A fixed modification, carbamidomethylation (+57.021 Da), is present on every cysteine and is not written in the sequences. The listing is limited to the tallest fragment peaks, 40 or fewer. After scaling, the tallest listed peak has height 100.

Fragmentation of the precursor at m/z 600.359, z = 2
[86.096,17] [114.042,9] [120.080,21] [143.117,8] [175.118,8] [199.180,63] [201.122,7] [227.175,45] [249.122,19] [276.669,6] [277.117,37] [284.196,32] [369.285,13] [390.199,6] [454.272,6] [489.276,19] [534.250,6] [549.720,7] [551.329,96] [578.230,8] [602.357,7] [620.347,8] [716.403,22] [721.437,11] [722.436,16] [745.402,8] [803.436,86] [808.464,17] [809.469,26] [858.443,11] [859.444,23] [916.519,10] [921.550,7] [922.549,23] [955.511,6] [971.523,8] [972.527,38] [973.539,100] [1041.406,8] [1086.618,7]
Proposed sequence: LLGISNLSQVR
Certainty: secure, 99%
Modified residues: none
Molecular formula: C52H94N16O16
Share of listed intensity explained: 48%
Bonds covered: 8 of 10
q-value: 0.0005
Protein's organism: Homo sapiens
Order taken from the database: S8-V10
Fragment ions:
- immonium L/I, 86.096
- y1, 175.118
- a2, 199.180
- IS internal, 201.122
- b2, 227.175
- b3, 284.196
- y4, 489.276
- y5, 602.357
- y6, 716.403
- y7, 803.436
- y8, 916.519
- y9, 973.539
- y10, 1086.618

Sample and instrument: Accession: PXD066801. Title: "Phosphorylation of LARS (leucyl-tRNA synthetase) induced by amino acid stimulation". Organism of origin: Homo sapiens. Sample details: strain: HEK293T; material: cells; genotype: overexpression of FLAG-tagged LARS; extract: anti-FLAG affinity purification, in-gel digest of LARS band. The digestion used trypsin. The instrument used was Orbitrap Eclipse.